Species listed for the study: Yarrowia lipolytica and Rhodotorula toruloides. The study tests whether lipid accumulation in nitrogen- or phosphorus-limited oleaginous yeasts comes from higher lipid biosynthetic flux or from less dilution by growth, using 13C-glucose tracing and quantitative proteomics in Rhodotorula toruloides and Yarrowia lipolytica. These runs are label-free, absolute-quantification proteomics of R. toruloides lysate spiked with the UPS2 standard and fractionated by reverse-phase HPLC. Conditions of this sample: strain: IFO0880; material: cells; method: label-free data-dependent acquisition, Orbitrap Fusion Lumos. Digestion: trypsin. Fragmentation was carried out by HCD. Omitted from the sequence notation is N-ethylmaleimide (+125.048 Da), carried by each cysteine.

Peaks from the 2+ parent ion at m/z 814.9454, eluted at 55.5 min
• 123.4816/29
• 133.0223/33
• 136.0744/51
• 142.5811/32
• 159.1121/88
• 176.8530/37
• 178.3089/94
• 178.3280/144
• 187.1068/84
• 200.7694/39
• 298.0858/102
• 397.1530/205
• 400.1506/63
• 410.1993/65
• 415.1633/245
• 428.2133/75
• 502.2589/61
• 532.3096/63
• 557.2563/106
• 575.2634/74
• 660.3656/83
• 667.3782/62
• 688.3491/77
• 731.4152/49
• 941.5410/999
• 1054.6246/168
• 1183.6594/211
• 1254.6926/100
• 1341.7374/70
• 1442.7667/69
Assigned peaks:
159.1121 a2+
187.1068 b2+
428.2133 b5-H2O+
532.3096 y5+
557.2563 b6-H2O+
575.2634 b6+
660.3656 y6+
688.3491 b7+
731.4152 y7+
941.5410 y9+
1054.6246 y10+
1183.6594 y11+
1254.6926 y12+
1341.7374 y13+
1442.7667 y14+
Ranking:
1. SVTSAELPLAQSAVQK (confidence 99%)
Modifications: none | Error: -1.1 ppm | Explained intensity: 65% | Observed mass: 1627.876 Da | Residues whose order the peaks leave open: S1-V2, P8-L9, S12-K16